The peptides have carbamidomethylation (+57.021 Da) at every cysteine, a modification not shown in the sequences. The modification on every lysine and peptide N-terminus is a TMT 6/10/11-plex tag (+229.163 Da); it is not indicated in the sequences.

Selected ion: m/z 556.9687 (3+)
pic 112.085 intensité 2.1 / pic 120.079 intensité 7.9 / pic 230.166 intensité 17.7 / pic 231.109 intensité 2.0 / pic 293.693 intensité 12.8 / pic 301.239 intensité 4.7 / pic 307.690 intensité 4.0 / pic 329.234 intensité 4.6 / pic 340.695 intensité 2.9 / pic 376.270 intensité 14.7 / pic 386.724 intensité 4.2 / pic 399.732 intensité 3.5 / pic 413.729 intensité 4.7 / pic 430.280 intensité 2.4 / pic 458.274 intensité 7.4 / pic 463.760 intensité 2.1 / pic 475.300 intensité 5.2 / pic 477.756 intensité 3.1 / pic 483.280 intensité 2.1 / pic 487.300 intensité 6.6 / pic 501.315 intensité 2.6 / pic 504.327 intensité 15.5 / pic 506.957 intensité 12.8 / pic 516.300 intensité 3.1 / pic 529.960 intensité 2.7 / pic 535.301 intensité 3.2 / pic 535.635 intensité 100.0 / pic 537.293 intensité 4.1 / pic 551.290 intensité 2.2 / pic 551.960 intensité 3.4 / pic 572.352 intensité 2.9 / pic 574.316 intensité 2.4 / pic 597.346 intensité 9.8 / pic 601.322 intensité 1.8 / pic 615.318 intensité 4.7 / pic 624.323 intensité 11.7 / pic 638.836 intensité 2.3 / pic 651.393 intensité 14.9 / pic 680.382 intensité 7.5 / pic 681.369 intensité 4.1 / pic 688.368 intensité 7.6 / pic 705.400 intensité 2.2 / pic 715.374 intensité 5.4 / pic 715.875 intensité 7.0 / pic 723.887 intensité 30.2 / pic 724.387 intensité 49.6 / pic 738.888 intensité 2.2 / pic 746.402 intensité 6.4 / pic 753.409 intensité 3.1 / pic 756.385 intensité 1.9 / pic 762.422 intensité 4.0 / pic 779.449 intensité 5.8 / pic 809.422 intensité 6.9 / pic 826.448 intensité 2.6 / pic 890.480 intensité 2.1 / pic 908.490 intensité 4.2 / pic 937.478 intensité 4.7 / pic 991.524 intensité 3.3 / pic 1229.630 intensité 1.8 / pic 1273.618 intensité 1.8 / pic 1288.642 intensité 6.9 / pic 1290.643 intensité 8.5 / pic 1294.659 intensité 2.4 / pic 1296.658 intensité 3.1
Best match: VERM(+15.99)EQFQK
Est. probability: 99%
Molecular formula: C67[13C]8H123N17[15N]2O21S
Monoisotopic mass: 1667.9071 Da
Precursor mass error: -13.6 ppm
Share of listed intensity explained: 48%
Backbone bonds with an ion: 8 of 8
Matched peaks:
y1+ +K	376.270
y2+ +Q	504.327
y3+ +F	651.393
y4+ +Q	779.449
y5+ +E	908.490
b1+ +V	329.234
b2+ +E	458.274
b3++ +R	307.690
y2-NH3+	487.300
y4-NH3+	762.422
y5-H2O+	890.480
y6-CH4SO+	991.524
b3-NH3+	597.346
b5-CH4SO+	826.448
b8-CH4SO+	1229.630
a1+	301.239
a2+	430.280
prec-CH4SO+++	535.635
prec-NH3+++	551.290
imm. R-NH3	112.085
imm. F	120.079
intact tag	230.166

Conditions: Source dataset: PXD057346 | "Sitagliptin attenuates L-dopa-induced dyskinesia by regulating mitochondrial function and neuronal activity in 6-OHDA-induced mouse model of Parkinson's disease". Organism of origin: Mus musculus. Sample details: run type: fraction series; material: striatum; mixed conditions: vehicle + L-dopa and sitagliptin + L-dopa; fraction: fraction 01. Digestion: trypsin. The peptide ions were fragmented by HCD; the mass spectrometer was Orbitrap Exploris 240.